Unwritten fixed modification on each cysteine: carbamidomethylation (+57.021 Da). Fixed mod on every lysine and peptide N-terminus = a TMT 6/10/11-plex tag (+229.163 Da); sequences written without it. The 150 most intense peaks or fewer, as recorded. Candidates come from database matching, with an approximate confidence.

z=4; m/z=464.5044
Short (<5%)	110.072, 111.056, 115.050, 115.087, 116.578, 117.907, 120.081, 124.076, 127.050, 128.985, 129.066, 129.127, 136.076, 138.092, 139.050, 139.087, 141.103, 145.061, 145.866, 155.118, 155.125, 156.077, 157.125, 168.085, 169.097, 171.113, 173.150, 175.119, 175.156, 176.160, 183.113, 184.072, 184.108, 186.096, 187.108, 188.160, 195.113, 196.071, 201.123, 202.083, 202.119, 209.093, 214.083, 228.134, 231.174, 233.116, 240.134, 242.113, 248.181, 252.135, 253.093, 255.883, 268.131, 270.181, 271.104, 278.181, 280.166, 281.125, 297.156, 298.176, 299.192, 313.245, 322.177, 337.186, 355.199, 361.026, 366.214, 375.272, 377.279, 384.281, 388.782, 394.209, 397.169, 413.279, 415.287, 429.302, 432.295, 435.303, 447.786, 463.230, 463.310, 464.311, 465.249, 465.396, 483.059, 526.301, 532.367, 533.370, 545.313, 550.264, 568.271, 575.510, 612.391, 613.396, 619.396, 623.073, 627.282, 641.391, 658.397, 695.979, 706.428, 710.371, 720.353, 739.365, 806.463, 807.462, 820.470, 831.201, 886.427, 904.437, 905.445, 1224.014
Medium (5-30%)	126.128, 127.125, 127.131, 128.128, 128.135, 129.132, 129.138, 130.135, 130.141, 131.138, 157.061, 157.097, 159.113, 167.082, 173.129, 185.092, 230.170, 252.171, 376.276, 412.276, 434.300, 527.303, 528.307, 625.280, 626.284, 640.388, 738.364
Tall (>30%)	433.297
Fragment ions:
- 376.276: y1
- 433.297: y2
- 532.367: y3
- 619.396: y4
- 706.428: y5
- 820.470: y7
- 397.169: b1
- 625.280: b3
- 738.364: b4
- 415.287: y2-H2O
- 412.276: b2-H3PO4
- 527.303: b3-H3PO4
- 640.388: b4-H3PO4
- 720.353: b4-H2O
- 904.437: b6-H2O
- 710.371: a4
- 115.050: int GG
- 127.050: int GS-H2O
- 145.061: int GS
- 157.097: int VG
- 159.113: int SV-CO
- 167.082: int PS-H2O
- 169.097: int SV-H2O
- 171.113: int IG
- 173.129: int SI-CO
- 183.113: int SI-H2O
- 184.072: int GGS-H2O
- 185.092: int PS
- 187.108: int SV
- 201.123: int SI
- 202.083: int GGS
- 228.134: int IGG
- 280.166: int LPS-H2O
- 298.176: int LPS
- 355.199: int PSIG
- 230.170: intact tag
- 126.128: tag reporter
- 127.125: tag reporter
- 127.131: tag reporter
- 128.128: tag reporter
- 128.135: tag reporter
- 129.127: tag reporter
- 129.132: tag reporter
- 129.138: tag reporter
- 130.135: tag reporter
- 130.141: tag reporter
- 131.138: tag reporter
- 168.085: int PS-H2O iso1
- 186.096: int PS iso1
- 231.174: intact tag iso1
- 377.279: y1 iso1
- 413.279: b2-H3PO4 iso1
- 434.300: y2 iso1
- 435.303: y2 iso2
- 528.307: b3-H3PO4 iso1
- 533.370: y3 iso1
- 626.284: b3 iso1
- 627.282: b3 iso2
- 641.391: b4-H3PO4 iso1
- 739.365: b4 iso1
- 905.445: b6-H2O iso1
Peptide call: S[+79.9663]LDLPSIGGSSVGK
Match confidence: very strong
Close rivals: nothing close
Modified residues: phosphorylation on S1
Chemical formula: C72[13C]8H138N17[15N]2O28P
Theoretical neutral mass: 1853.9905 Da
Precursor mass error: -1.1 ppm
Protein's organism: Homo sapiens
Residues whose order the peaks leave open: L2-D3, P5-I7

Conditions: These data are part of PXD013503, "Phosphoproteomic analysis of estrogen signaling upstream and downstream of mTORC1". Sample from Homo sapiens. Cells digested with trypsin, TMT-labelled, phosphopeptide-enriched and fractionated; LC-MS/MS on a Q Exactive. Conditions of this sample: strain: MCF-7; material: cells; mixed conditions: estrogen; estrogen plus rapamycin. Instrument: Q Exactive.